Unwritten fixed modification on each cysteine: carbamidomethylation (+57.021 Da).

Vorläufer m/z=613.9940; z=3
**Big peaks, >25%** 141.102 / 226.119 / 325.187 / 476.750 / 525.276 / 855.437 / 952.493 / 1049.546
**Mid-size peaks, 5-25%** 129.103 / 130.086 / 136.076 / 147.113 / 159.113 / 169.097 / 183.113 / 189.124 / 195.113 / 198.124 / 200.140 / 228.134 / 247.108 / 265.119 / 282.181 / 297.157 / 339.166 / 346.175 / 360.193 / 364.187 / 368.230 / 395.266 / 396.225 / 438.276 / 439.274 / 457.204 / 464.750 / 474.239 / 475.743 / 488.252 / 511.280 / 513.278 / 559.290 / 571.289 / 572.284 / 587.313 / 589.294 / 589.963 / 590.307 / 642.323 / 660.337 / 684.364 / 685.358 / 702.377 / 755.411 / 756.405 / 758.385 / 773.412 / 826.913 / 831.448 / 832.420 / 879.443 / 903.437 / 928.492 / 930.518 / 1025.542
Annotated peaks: none
Candidates: not identified

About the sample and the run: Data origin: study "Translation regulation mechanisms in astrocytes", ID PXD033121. The sample under study is from Mus musculus. The protease used was trypsin. These are HCD spectra acquired on Q Exactive HF.